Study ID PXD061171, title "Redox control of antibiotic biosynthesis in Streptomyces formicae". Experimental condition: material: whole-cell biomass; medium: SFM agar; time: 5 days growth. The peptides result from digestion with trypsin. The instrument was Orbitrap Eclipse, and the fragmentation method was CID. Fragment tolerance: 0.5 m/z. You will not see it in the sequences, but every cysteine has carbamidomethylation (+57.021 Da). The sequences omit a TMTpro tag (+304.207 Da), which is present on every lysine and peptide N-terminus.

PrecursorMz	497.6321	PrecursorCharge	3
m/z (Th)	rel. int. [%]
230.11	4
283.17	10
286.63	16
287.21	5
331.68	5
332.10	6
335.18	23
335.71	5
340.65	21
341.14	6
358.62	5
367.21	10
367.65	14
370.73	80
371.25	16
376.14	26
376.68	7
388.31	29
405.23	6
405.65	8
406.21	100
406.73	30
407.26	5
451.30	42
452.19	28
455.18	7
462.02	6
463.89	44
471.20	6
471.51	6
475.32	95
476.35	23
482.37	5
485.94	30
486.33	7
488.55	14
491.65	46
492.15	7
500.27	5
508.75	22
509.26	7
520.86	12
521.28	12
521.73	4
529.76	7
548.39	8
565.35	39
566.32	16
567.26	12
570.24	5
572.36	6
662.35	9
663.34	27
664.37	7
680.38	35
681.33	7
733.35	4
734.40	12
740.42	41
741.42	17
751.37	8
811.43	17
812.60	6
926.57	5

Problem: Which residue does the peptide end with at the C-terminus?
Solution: Lysine, K.

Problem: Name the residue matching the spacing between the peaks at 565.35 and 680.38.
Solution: The residue matching the gap of 115.03 is aspartate (D), residue mass 115.03.

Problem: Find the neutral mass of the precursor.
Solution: The calculation (m/z − 1.00728) × 3 returns 1489.874 Da.

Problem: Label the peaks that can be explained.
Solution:
y1 +K	451.30
y2 +N	565.35
y2++	283.17
y3 +D	680.38
y3++	340.65
y4 +A	751.37
y4++	376.14
y7++ +PPA	508.75
b2 +GL	475.32
b3 +P	572.36
b4++ +P	335.18
b5 +A	740.42
b5++	370.73
b6 +A	811.43
b6++	406.21
b7 +D	926.57
b7++	463.89
b8++ +N	520.86
y2-NH3	548.39
y3-H2O	662.35
y3-NH3	663.34
y4-NH3	734.40
y4-H2O++	367.21
p-H2O+++	491.65
b2 isotope	476.35
y2 isotope	566.32
y3-NH3 isotope	664.37
y3 isotope	681.33
b5 isotope	741.42
b6 isotope	812.60

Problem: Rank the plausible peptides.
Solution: GLPPAADNK [99%]

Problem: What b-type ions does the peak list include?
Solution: b2, b3, b4, b5, b6, b7 and b8.

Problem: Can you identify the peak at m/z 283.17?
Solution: The peak at m/z 283.17 is the ion y2++, which here means the last 2 residues (NK), charge 2+.

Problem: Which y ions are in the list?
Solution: y1, y2, y3, y4 and y7.